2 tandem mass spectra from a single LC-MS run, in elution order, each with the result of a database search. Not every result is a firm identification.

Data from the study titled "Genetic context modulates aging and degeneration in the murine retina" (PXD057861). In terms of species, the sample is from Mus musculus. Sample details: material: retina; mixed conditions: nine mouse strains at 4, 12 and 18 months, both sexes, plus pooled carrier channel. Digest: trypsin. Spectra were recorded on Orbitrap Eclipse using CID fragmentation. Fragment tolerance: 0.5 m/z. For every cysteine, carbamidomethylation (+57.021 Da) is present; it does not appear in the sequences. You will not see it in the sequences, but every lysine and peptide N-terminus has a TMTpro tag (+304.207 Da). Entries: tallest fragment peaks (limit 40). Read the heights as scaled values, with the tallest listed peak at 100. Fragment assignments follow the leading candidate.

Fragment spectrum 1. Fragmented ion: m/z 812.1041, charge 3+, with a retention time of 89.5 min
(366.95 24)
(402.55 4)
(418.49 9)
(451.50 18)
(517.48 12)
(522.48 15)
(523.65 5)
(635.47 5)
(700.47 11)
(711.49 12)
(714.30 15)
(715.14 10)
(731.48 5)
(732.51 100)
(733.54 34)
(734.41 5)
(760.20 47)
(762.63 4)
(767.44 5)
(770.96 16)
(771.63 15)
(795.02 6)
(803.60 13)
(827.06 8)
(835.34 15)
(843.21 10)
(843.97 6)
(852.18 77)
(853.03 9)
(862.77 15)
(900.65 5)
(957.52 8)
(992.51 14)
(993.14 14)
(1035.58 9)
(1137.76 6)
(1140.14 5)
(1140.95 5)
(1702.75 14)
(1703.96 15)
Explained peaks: -
Sequence: no confident match

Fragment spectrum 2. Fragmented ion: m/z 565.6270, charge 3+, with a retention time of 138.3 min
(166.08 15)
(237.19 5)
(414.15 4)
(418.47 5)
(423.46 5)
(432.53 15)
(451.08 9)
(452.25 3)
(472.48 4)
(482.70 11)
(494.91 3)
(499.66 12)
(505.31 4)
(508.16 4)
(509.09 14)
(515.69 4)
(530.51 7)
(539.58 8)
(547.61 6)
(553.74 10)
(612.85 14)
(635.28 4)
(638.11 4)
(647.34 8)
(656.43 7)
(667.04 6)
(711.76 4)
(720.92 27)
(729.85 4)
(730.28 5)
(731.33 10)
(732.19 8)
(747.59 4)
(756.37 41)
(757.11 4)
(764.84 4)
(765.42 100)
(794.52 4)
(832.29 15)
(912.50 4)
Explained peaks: -
Sequence: unidentified